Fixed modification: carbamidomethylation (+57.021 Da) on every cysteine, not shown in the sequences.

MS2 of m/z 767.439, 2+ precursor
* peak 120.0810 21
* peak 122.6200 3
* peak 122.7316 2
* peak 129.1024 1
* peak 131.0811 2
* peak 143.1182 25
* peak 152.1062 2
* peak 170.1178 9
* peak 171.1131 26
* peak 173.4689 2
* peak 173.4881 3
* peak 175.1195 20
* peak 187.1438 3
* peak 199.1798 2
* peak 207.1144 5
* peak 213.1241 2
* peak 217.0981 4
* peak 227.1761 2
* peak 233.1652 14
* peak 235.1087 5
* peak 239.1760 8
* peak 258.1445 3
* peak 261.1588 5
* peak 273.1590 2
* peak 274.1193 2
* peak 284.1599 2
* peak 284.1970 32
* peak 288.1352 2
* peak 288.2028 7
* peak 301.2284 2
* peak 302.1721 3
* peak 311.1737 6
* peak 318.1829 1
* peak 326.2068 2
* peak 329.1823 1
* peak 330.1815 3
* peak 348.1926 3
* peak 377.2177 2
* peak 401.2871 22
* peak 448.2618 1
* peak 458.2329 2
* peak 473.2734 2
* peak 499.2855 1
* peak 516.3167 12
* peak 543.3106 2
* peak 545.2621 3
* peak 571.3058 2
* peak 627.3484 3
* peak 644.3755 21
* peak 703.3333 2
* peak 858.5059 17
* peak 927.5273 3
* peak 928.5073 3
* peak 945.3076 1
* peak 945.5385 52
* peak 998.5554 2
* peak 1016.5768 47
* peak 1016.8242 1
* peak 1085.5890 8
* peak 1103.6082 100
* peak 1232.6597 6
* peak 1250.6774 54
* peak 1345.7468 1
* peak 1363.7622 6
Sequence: GLLFSASK[hydroxyisobutyryl]QDLLR
Certainty: 0.90
Mods: hydroxyisobutyrylation on K8
Calculated mass: 1532.8562 Da
Matched intensity: 88%
Matched peaks:
* peak 120.0810 21 (F immonium)
* peak 122.6200 3 (unknown)
* peak 122.7316 2 (unknown)
* peak 129.1024 1 (unknown)
* peak 131.0811 2 (unknown)
* peak 143.1182 25 (a2+)
* peak 152.1062 2 (unknown)
* peak 170.1178 9 (unknown)
* peak 171.1131 26 (b2+)
* peak 173.4689 2 (unknown)
* peak 173.4881 3 (unknown)
* peak 175.1195 20 (y1+)
* peak 187.1438 3 (unknown)
* peak 199.1798 2 (internal LL-CO)
* peak 207.1144 5 (internal FS-CO)
* peak 213.1241 2 (unknown)
* peak 217.0981 4 (internal FS-H2O)
* peak 227.1761 2 (internal LL)
* peak 233.1652 14 (internal LF-CO)
* peak 235.1087 5 (internal FS)
* peak 239.1760 8 (unknown)
* peak 258.1445 3 (unknown)
* peak 261.1588 5 (internal LF)
* peak 273.1590 2 (unknown)
* peak 274.1193 2 (unknown)
* peak 284.1599 2 (internal SK[hydroxyisobutyryl]-H2O)
* peak 284.1970 32 (b3+)
* peak 288.1352 2 (unknown)
* peak 288.2028 7 (y2+)
* peak 301.2284 2 (unknown)
* peak 302.1721 3 (internal SK[hydroxyisobutyryl])
* peak 311.1737 6 (unknown)
* peak 318.1829 1 (unknown)
* peak 326.2068 2 (unknown)
* peak 329.1823 1 (unknown)
* peak 330.1815 3 (internal LFS-H2O)
* peak 348.1926 3 (internal LFS)
* peak 377.2177 2 (unknown)
* peak 401.2871 22 (y3+)
* peak 448.2618 1 (unknown)
* peak 458.2329 2 (unknown)
* peak 473.2734 2 (y7++)
* peak 499.2855 1 (y4-NH3+)
* peak 516.3167 12 (y4+)
* peak 543.3106 2 (unknown)
* peak 545.2621 3 (internal SK[hydroxyisobutyryl]QD)
* peak 571.3058 2 (internal K[hydroxyisobutyryl]QDL)
* peak 627.3484 3 (y5-NH3+)
* peak 644.3755 21 (y5+)
* peak 703.3333 2 (unknown)
* peak 858.5059 17 (y6+)
* peak 927.5273 3 (y7-H2O+)
* peak 928.5073 3 (y7-NH3+)
* peak 945.3076 1 (unknown)
* peak 945.5385 52 (y7+)
* peak 998.5554 2 (unknown)
* peak 1016.5768 47 (y8+)
* peak 1016.8242 1 (unknown)
* peak 1085.5890 8 (y9-H2O+)
* peak 1103.6082 100 (y9+)
* peak 1232.6597 6 (y10-H2O+)
* peak 1250.6774 54 (y10+)
* peak 1345.7468 1 (y11-H2O+)
* peak 1363.7622 6 (y11+)

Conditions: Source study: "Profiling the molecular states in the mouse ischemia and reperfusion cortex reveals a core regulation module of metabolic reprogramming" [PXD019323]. Organism of origin: Mus musculus. Protein digestion was performed with trypsin. Fragmentation by HCD; spectra measured on Q Exactive Plus.